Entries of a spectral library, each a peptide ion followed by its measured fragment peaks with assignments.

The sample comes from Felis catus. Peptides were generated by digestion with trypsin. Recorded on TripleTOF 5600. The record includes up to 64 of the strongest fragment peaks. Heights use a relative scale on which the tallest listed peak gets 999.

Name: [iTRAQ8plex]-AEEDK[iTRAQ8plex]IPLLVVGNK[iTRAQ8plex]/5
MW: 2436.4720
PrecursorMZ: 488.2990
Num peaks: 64
110.072 343
130.059 121
136.077 118
139.087 205
141.095 336
143.099 193
143.111 290
145.104 472
147.111 161
149.115 118
157.098 121
158.094 118
159.104 119
161.109 118
163.110 157
166.964 265
175.118 141
181.135 119
183.149 908
185.166 215
188.152 152
201.182 648
203.181 353
205.191 396
209.127 112
211.146 906
219.195 396
221.196 342
223.200 188
305.208 479
305.212 798 cleaved tag
323.222 162
324.228 761
376.241 785
376.256 325 b1+
387.172 136
388.279 290
390.275 132
395.300 136
416.253 113
418.299 128
423.293 153
433.273 152
451.317 999 y1+
461.296 127
485.299 172
505.292 377 b2+
505.313 179
591.337 367 b5++
622.362 187
622.382 342 y3+
633.877 136
634.339 144 b3+
687.370 123
721.460 222 y4+
748.365 115
749.349 489 b4+
749.381 282
766.391 375
820.514 119 y5+
877.461 205
1153.651 172
1181.624 306
1294.749 220 b6+
Estimated probability: 99%

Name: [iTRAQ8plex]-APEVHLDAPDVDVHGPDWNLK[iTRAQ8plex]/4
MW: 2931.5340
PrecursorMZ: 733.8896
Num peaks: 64
110.072 999 immonium H
143.102 79
149.118 68
159.103 63
167.088 64
195.083 69
201.184 254
203.186 175
205.191 102
213.088 166 int. PD
219.193 190
221.194 68
223.202 63
227.103 102 int. PE
237.135 180 int. VH
251.151 77 int. HL
270.114 68
293.216 63
294.160 84
305.209 116
348.165 73
366.180 82
376.250 869 b1+
407.169 68 int. HGPD
427.178 229
427.191 93
435.240 75
437.223 77
451.315 381 y1+
463.230 63 int. PEVH
498.219 87
506.274 73
564.390 87
564.412 113 y2+
565.259 73
569.318 87 b8++
574.345 93 a3+
602.312 63
602.340 415 b3+
602.360 151
635.320 64
649.282 65
655.316 63
673.416 160 a4+
678.439 121 y3+
701.379 113
701.422 469 b4+
708.317 83
762.362 97
762.388 102
762.423 84
772.411 93
820.364 73
838.471 247 b5+
863.398 87
1066.568 243
1066.599 92 b7+
1066.612 87
1076.589 92 y6+
1133.595 113
1133.635 112 y7+
1133.663 108
1137.604 105 b8+
1349.693 97 b10+
Estimated probability: 99%

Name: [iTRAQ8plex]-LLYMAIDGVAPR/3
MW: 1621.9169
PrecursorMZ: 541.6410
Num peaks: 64
130.066 257
136.078 517 immonium Y
143.103 531
145.104 643
157.098 257
158.094 453 y1-NH3+
161.122 242
166.087 450
175.120 514 y1+
190.109 242
201.180 428
219.193 233
221.135 403
225.162 482
244.100 289
249.126 233
253.154 299
255.146 257 y2-NH3+
257.096 258
259.091 257
267.136 426
281.195 298
293.129 289
305.158 257
305.208 482
305.212 354 cleaved tag
322.186 289
343.213 225 y3+
345.087 258
363.100 418
404.281 225
418.290 856 b1+
424.269 243 y4-H2O+
435.273 289
436.268 283
436.292 321
440.286 999
451.316 418
452.280 932
487.319 233
499.301 610 y5+
505.318 225
518.320 597
531.370 482 b2+
551.299 257
571.263 348
581.313 321
582.326 450
588.289 315
614.328 353 y6+
637.327 450
640.394 233
650.369 363
659.376 289
660.359 612
683.362 339
694.425 353
703.354 387
711.355 418
727.420 225 y7+
732.408 353
759.403 354
798.350 289
798.443 242 y8+
Estimated probability: 99%

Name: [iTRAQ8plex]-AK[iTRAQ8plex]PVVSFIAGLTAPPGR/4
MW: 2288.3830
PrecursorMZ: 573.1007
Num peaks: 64
110.069 183
139.089 183
141.096 162
143.111 203
145.102 223
149.115 128
157.102 142
158.086 142
163.105 139
169.132 265
175.116 223 y1+
185.126 148
197.132 229
201.185 386
203.181 164
205.188 223
219.196 264
221.189 159
223.197 226
254.147 142
255.150 153
269.151 142
270.172 203
304.225 142
305.204 229
305.221 148
312.165 576 y3-NH3+
323.219 203
329.193 508 y3+
365.209 203
366.213 305
376.231 142
376.250 386 b1+
404.282 203
409.216 386 y4-NH3+
418.303 271
426.236 857
426.257 491
440.280 188
451.299 142
451.318 183
452.277 133
497.277 493 y5+
504.334 163
531.362 153
552.875 162
586.374 183
588.340 174
590.348 188
598.330 447 y6+
655.421 223
669.421 264 b7++
711.401 195 y7+
768.424 287 y8+
808.537 999 b2+
839.479 305 y9+
952.553 142 y10+
976.657 386
1004.636 284
1004.675 345 b4+
1172.745 693 b6-H2O+
1190.752 336 b6+
1319.821 345 b7-H2O+
1450.924 209 b8+
Estimated probability: 99%

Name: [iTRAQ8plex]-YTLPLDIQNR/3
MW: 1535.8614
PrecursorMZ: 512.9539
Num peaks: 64
105.034 231
126.092 259
136.073 327 immonium Y
139.083 215
141.096 272
143.111 420
145.107 274
147.108 215
153.108 233
157.095 318
158.093 245 y1-NH3+
159.090 288
163.097 304
175.118 914 y1+
183.113 215
183.150 512
201.122 288
201.183 679
203.181 301
205.190 233
211.145 229
215.122 215
215.137 235
219.193 506
223.197 202
229.121 273
286.145 215
304.225 244
305.201 245
305.213 272 cleaved tag
326.169 532
420.232 581
420.248 377
426.159 229
440.263 202
444.175 233
446.274 392
451.315 887
468.263 453
468.284 565 b1+
525.292 550
530.290 462
530.309 624 y4+
530.328 520
547.313 619
547.331 302
548.293 287
549.278 999
551.307 855 b2-H2O+
569.329 569 b2+
608.312 288
637.369 463
645.311 290
645.333 759 y5+
645.356 304
660.403 229
758.411 247 y6+
758.439 524
788.432 319
806.401 284
855.450 579
855.474 635 y7+
855.497 231
877.459 233
Estimated probability: 99%